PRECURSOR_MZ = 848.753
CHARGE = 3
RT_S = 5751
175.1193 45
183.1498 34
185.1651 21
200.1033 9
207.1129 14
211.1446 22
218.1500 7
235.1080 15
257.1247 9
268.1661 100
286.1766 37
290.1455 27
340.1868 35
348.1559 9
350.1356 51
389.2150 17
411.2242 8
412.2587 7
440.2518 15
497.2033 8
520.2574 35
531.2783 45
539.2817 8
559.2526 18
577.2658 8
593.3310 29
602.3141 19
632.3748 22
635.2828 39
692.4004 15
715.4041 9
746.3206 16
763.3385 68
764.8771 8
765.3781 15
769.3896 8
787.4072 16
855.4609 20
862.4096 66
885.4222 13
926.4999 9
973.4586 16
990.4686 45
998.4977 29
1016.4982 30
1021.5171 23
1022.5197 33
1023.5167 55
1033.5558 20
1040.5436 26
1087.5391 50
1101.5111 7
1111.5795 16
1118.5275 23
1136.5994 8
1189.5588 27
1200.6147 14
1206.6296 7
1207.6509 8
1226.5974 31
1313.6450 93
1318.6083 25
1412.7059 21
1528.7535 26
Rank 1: AGTPYSPATGLPIEAQQVQDMVDR
P(correct): 99%
Chemical formula: C109H174N30O38S; Calculated mass: 2543.2326 Da; Backbone bonds with an ion: 13 of 23; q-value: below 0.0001; Species: Paracoccus denitrificans; Observed mass: 2543.237 Da; Residues the ladder does not order: A1-S6, P7-L11, P12-I13
Matched peaks:
175.1193 → y1
268.1661 → int(GLP)
290.1455 → y2
340.1868 → int(PIE)
348.1559 → int(PYS)
389.2150 → y3
411.2242 → int(PIEA)
440.2518 → int(PATGL)
520.2574 → y4
539.2817 → int(PIEAQ)
559.2526 → b6-18
577.2658 → b6
635.2828 → y5
746.3206 → y6-17
763.3385 → y6
764.8771 → y13(2+)
765.3781 → y13(2+) iso1
862.4096 → y7
990.4686 → y8
998.4977 → b11-18
1016.4982 → b11
1101.5111 → y9-17
1118.5275 → y9
1189.5588 → y10
1318.6083 → y11
1528.7535 → y13
Likely interfering peptide: ATLVSDANAYVFEVAK, charge 2, m/z 849.44; its peaks: y2 218.1500, b3 286.1766, y5 593.3310, y6 692.4004, y7 855.4609, y8 926.4999, y9 1040.5436, y10 1111.5795, y12 1313.6450, y13 1412.7059

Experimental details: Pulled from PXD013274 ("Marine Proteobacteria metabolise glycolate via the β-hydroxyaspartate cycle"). The sample analysed here came from Paracoccus denitrificans PD1222. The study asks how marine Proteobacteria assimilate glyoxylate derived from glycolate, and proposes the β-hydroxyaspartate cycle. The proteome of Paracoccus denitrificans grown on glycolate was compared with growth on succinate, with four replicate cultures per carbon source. Experimental condition: strain: PD1222; material: cells; time: mid-exponential phase; extract: SDS lysate, tryptic peptides (SP3). Proteins were proteolysed with trypsin. Spectra were acquired on Q Exactive.